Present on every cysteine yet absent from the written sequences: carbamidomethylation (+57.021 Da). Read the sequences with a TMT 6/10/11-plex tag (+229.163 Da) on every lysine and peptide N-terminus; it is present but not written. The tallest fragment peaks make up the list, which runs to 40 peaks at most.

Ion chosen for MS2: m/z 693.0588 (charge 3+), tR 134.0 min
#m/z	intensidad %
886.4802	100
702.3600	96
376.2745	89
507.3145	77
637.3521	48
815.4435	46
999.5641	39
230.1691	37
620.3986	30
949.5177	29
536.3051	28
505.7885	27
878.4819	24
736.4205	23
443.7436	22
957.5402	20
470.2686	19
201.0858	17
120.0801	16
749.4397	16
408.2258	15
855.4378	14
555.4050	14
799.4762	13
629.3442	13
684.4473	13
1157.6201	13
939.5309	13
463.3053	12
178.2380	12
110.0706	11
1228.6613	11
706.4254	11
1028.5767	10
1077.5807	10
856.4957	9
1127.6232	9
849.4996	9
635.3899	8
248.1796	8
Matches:
1. LLVEDGTAEALVTCK (confident, 99%)
Elemental formula: C85[13C]8H159N19[15N]2O29S; Bond coverage: 12 of 14; Source protein: CST complex subunit CTC1 (CTC1, A0ABI8AJV6); Organism: Felis catus; Precursor neutral mass: 2076.155 Da
Ions assigned:
230.1691	whole tag
376.2745	y1
536.3051	y2
555.4050	b3
637.3521	y3
684.4473	b4
736.4205	y4
799.4762	b5
849.4996	y5
856.4957	b6
939.5309	b7-H2O
957.5402	b7
1028.5767	b8
1157.6201	b9
1228.6613	b10

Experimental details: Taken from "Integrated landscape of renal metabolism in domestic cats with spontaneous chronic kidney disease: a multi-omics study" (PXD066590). The biological material was derived from Felis catus. Tissue bead-beaten in RIPA, spiked with beta-lactoglobulin, reduced, alkylated, acetone precipitated, trypsin/Lys-C digested, TMT 6-plex labelled, pooled, RP and SCX cleaned; nanoLC-MS/MS on Orbitrap Fusion Lumos, three injections per TMT set. Sample conditions: material: kidney cortex. For digestion, trypsin was used. The instrument in this experiment was Orbitrap Fusion Lumos.